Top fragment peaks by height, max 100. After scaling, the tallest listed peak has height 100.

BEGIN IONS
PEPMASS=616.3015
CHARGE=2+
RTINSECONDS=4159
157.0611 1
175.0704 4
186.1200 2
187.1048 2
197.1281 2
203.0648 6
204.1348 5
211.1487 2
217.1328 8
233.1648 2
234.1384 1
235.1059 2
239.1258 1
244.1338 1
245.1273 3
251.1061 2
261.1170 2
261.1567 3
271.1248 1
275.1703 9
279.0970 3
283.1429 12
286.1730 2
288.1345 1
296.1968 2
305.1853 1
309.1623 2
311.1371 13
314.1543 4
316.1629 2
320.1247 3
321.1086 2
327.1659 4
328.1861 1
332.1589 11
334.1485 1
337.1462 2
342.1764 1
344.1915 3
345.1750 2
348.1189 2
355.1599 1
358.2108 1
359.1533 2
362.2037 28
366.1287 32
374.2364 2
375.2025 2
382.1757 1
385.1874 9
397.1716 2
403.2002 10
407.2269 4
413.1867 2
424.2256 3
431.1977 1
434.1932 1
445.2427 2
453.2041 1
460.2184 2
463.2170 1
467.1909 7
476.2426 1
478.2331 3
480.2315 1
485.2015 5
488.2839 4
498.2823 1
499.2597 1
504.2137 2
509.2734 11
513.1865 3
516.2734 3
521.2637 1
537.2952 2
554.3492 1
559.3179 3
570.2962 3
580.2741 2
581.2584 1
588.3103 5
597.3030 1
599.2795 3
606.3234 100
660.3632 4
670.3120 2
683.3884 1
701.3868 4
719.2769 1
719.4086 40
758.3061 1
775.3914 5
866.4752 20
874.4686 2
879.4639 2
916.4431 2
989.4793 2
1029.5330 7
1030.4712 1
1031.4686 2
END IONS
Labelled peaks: 204.1348 (y2 +GK); 275.1703 (y3 +A); 362.2037 (y4 +S); 509.2734 (y5 +F); 606.3234 (y6 +P); 719.4086 (y7 +L); 866.4752 (y8 +F); 1029.5330 (y9 +Y); 203.0648 (b2 +SD); 366.1287 (b3 +Y); 187.1048 (y2-NH3); 344.1915 (y4-H2O); 345.1750 (y4-NH3); 588.3103 (y6-H2O); 701.3868 (y7-H2O); 348.1189 (b3-H2O); 175.0704 (a2); 217.1328 (internal-PF-CO); 233.1648 (internal-FL-CO); 235.1059 (internal-FS); 245.1273 (internal-PF); 261.1567 (internal-FL); 279.0970 (internal-DY); 283.1429 (internal-YF-CO); 311.1371 (internal-YF); 332.1589 (internal-PFS); 358.2108 (internal-FLP); 424.2256 (internal-YFL); 445.2427 (internal-LPFS); 460.2184 (internal-PFSAG)
Sequence: SDYFLPFSAGK, 50%; SDYFIPFSAGK, 50%

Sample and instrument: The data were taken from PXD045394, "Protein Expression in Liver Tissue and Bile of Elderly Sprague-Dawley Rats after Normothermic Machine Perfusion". Sample organism: Rattus norvegicus. Liver tissue homogenized and lyophilized; bile after 6 h perfusion; FASP digestion and desalting; nanoHPLC (UltiMate 3000) coupled to ESI-QTOF Impact II; ProteinScape label-free quantification, emPAI for bile. Sample conditions: strain: Sprague-Dawley; material: liver tissue. Proteins were digested with trypsin. Tandem mass spectra were obtained on impact II.